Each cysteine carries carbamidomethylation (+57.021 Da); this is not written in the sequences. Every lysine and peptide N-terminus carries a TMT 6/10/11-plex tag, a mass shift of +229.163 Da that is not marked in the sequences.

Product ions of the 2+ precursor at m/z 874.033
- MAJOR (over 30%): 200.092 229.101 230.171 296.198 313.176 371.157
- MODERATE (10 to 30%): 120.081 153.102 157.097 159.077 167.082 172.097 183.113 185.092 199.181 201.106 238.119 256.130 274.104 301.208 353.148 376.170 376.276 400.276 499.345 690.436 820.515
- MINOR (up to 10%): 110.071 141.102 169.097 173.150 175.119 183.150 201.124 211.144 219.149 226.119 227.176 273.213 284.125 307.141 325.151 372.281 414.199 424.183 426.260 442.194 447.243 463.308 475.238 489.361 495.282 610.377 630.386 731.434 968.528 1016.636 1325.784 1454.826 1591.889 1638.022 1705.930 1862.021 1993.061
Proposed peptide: AVVMTPVPLFSK
Confidence: confident, 99%
Lower-ranked matches: none close
Mods: only the fixed ones; Chemical formula: C77[13C]8H141N15[15N]2O19S; Share of listed intensity explained: 24%; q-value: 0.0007; Neutral mass: 1746.051 Da; Order taken from the database: P6-V7, P8-L9
Fragment annotation:
120.081 immonium F
230.171 whole tag
273.213 a1
301.208 b1
372.281 a2
376.276 y1
400.276 b2
463.308 y2
499.345 b3
610.377 y3
630.386 b4
731.434 b5
820.515 y5
1016.636 y7

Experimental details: The sample was sourced from Homo sapiens. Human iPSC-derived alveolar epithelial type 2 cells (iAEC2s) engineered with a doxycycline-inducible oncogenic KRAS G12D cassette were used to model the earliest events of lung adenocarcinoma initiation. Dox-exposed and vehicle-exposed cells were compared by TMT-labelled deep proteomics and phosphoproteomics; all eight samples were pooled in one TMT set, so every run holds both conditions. Recorded for this sample: strain: iPSC line with NKX2-1 GFP and SFTPC tdTomato reporters; material: iPSC-derived alveolar epithelial type 2 cells; genotype: doxycycline-inducible KRAS G12D in AAVS1; extract: whole proteome; tmt mix: doxycycline vs vehicle. Digestion was done with trypsin. MS/MS acquired on Q Exactive HF-X. These are deconvoluted peaks, so an ion of higher charge, the precursor included, can appear at its 1+ m/z.